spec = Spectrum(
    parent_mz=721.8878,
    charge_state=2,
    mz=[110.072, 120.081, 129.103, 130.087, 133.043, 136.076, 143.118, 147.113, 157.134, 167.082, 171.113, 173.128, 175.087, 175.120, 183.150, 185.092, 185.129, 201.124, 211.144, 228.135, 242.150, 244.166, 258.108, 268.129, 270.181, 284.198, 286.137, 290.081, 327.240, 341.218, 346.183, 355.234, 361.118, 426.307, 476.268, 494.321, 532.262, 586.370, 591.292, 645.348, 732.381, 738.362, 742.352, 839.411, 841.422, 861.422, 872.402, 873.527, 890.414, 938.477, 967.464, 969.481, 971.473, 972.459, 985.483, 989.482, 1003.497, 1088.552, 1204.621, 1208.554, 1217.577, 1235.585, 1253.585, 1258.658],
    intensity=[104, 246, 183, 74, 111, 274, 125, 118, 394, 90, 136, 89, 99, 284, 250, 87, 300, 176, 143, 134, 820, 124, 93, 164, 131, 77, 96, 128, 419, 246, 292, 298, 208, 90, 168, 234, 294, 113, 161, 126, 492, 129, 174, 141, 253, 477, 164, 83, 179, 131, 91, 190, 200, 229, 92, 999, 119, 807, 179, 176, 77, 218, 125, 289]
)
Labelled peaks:
y8 989.482
b3 242.150
y9 1088.552
y6 732.381
y7 861.422
a4 327.240
a2 157.134
b2 185.129
b4 355.234
y4 532.262
y3 346.183
y11 1258.658
y1 175.120
int(LVQ) 341.218
y8-NH3 972.459
y8-H2O 971.473
int(SL) 201.124
int(LG) 171.113
int(VQ) 228.135
int(GLV) 270.181
y5 645.348
int(LG-CO) 143.118
int(QE) 258.108
int(SL-CO) 173.128
int(LGL) 284.198
Possible identities:
1) ALGLVQESLWGNR | 0.99
Mods: none; Chemical formula: C64H103N19O19; Monoisotopic mass: 1441.7678 Da; Cleavages seen: 10 of 12; Protein's organism: Sordaria macrospora

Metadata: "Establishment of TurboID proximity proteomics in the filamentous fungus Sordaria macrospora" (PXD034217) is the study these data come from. The material is from Sordaria macrospora. Cleavage enzyme: trypsin. The experiment used Q Exactive HF as its mass spectrometer. Peaks come from MaxQuant's processed lists, in which most multiply charged fragments are given as 1+.